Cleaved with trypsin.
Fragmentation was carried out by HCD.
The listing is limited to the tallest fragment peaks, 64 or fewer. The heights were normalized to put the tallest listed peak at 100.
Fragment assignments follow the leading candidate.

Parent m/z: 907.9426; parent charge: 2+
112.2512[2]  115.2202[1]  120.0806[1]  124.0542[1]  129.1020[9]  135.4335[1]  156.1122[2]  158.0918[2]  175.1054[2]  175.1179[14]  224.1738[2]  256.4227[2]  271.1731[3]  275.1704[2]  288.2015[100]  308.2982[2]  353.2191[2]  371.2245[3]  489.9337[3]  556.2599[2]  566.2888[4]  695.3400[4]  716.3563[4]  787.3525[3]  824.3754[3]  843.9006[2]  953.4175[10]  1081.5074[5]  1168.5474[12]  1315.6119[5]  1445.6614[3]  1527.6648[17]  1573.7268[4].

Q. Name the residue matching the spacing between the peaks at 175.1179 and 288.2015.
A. Peak-to-peak difference 113.0836; matches leucine or isoleucine (L/I), residue mass 113.0841.

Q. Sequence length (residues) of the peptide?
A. Residues: 14.

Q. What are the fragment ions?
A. 175.1179 y1 +R, 288.2015 y2 +I, 566.2888 y4 +YD, 695.3400 y5 +E, 824.3754 y6 +E, 953.4175 y7 +E, 1081.5074 y8 +K, 1168.5474 y9 +S, 1315.6119 y10 +F, 1573.7268 y12 +Q(+0.98)E, 787.3525 y12^2+, 843.9006 y13^2+ +L, 371.2245 b3 +KLQ(+0.98), 1527.6648 b12, 158.0918 y1-17, 271.1731 y2-17, 224.1738 b2-18, 353.2191 b3-18, 716.3563 b6-18, 120.0806 F immonium

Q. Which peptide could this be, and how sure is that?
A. KLQ(+0.98)EFSKEEEYDIR
Estimated confidence: confident